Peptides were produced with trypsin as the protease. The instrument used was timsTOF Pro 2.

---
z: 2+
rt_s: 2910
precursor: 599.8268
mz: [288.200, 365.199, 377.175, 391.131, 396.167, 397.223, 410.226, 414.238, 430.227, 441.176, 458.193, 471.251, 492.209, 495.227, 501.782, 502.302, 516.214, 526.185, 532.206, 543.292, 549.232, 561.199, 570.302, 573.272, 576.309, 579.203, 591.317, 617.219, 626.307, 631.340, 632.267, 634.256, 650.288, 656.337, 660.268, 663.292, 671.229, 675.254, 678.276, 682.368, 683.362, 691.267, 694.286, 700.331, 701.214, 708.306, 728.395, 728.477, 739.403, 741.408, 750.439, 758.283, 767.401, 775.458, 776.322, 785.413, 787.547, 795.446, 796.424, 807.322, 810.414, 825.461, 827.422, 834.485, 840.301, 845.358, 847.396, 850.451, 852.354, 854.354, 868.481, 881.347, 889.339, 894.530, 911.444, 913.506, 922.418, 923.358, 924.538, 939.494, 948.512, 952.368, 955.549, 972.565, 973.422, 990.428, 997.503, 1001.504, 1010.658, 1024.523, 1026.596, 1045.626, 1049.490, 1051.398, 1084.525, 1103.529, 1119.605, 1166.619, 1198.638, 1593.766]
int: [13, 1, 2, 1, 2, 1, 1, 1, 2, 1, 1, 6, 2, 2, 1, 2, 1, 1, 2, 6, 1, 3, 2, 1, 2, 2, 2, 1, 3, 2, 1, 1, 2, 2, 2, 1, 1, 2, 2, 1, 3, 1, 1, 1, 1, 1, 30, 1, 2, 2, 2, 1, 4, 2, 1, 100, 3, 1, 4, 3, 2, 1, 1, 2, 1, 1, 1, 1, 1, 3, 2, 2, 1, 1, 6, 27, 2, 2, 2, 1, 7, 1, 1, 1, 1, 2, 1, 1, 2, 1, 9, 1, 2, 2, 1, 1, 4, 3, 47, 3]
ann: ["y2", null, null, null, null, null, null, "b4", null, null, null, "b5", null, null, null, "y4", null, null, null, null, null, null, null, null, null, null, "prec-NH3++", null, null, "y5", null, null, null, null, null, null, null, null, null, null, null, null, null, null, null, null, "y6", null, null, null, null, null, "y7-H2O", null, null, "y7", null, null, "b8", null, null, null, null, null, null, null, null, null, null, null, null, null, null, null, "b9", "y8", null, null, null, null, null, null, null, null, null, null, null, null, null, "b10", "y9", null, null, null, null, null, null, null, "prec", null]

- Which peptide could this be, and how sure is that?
  GDLKGPEVDIR
Posterior probability: 0.99